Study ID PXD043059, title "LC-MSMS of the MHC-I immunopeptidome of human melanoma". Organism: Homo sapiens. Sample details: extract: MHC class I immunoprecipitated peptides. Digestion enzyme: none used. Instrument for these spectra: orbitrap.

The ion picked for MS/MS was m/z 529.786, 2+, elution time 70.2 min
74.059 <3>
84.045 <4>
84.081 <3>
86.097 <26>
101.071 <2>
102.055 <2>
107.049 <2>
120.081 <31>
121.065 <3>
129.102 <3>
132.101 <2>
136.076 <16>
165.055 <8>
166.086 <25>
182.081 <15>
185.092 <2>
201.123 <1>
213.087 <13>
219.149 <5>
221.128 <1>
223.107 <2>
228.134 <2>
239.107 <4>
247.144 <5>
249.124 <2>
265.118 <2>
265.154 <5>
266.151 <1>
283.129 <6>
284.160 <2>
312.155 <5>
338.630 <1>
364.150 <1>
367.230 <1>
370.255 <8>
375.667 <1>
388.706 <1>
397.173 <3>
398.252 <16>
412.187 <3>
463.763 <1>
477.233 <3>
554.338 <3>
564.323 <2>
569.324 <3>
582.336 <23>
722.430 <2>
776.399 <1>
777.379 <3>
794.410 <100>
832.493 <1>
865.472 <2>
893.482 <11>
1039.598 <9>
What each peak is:
84.045 → immonium Q-NH3
86.097 → immonium L/I
101.071 → immonium Q
120.081 → immonium F
166.086 → y1
185.092 → internal PS
213.087 → internal PD
247.144 → y2-H2O
265.154 → y2
312.155 → internal PDV
370.255 → a3
388.706 → b7-H2O(2+)
397.173 → internal PSPD
398.252 → b3
477.233 → y4
554.338 → a5
564.323 → b5-H2O
582.336 → b5
776.399 → b7-H2O
794.410 → b7
893.482 → b8
Shortlist: {"RQIPSPDVF": "99%"}
PTMs: none; Elemental formula: C48H75N13O14; Calculated monoisotopic mass: 1057.5556 Da; Intensity explained: 71%; Backbone bonds with an ion: 4 of 8; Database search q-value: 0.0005; Protein match: Plasma membrane calcium-transporting ATPase 4 (ATP2B4, P23634); Location: 488-496; Observed mass: 1057.557 Da; Stretches of unproven order: R1-I3, P4-S5, P6-D7